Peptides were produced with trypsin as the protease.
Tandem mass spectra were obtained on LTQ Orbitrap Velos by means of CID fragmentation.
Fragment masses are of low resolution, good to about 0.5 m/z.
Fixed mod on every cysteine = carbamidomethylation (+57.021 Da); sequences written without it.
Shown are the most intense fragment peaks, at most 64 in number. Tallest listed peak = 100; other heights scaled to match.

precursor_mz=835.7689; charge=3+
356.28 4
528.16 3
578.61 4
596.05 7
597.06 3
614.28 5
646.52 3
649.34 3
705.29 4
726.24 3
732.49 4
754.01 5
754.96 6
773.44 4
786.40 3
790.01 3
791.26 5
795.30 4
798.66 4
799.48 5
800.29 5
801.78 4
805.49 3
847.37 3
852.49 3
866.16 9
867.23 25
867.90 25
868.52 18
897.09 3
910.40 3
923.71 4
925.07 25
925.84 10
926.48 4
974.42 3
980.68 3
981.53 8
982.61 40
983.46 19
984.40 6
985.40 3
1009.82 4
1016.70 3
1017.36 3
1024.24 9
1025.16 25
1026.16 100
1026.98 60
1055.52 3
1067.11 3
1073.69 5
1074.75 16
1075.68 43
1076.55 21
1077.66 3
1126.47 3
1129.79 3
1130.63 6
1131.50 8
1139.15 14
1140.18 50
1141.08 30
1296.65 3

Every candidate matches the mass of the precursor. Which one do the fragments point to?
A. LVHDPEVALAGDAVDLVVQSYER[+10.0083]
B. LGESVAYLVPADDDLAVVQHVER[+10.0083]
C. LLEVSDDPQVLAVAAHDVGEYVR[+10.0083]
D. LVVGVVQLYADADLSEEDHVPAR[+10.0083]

C, namely LLEVSDDPQVLAVAAHDVGEYVR[+10.0083]. The matched b and y ions number 3 for A, 0 for B, 16 for C and 2 for D.

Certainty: 99%
Ions assigned: y6 732.49; y7 847.37; y9 1055.52; y10 1126.47; y12 1296.65; y13(2+) 705.29; y16(2+) 867.23; y17(2+) 925.07; y18(2+) 982.61; y19(2+) 1026.16; y20(2+) 1075.68; y21(2+) 1140.18; b3 356.28; y21-17(2+) or y21-18(2+) 1131.50